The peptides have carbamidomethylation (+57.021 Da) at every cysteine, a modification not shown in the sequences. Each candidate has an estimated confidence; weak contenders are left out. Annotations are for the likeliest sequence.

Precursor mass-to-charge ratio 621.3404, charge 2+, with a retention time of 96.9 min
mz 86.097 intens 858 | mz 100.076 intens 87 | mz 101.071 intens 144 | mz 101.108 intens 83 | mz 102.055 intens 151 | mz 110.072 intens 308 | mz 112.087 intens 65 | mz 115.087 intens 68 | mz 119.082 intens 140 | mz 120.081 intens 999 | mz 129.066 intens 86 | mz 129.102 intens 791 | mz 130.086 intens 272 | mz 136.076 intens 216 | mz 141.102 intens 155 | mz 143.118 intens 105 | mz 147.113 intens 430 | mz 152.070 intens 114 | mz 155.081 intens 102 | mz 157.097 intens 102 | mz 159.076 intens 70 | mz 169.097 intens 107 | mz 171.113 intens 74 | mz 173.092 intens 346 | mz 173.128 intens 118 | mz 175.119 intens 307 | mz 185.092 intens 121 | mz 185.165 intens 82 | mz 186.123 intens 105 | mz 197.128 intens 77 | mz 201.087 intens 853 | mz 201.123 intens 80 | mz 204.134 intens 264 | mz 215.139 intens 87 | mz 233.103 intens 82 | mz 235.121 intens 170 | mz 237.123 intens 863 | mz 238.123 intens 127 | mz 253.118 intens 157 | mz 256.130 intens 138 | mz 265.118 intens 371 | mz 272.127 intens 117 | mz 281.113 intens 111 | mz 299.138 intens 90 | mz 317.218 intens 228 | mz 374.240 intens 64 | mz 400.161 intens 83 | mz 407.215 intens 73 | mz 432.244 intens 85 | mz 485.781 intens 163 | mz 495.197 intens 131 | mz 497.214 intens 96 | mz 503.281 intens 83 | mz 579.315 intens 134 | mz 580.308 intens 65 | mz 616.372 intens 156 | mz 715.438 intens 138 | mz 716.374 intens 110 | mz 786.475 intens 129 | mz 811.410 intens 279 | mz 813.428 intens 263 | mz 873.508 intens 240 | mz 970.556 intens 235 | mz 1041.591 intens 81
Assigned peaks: 147.113 y1 +K | 374.240 y3 +NL | 503.281 y4 +E | 616.372 y5 +L | 715.438 y6 +V | 786.475 y7 +A | 873.508 y8 +S | 970.556 y9 +P | 485.781 y9++ | 1041.591 y10 +A | 201.087 b2 +AE | 272.127 b3 +A | 129.102 y1-H2O | 130.086 y1-NH3 | 173.092 a2 | 256.130 int(APS) | 86.097 L/I immonium | 101.108 K immonium | 102.055 E immonium
Best candidate: AEAPSAVLENLK
Confidence: 0.99
Modified residues: none; Elemental formula: C54H92N14O19; Monoisotopic mass: 1240.6663 Da; Bond coverage: 9 of 11; Species: Taeniopygia guttata; Termini: one end was not made by the enzyme; Residues the ladder does not order: A1-E2, N10-L11

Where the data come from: Source species: Taeniopygia guttata. The sample: run type: fraction series; extract: RIPA buffer protein extract, SDS-PAGE in-gel tryptic digest. Digest: trypsin. Mass spectrometer Q Exactive, fragmentation HCD.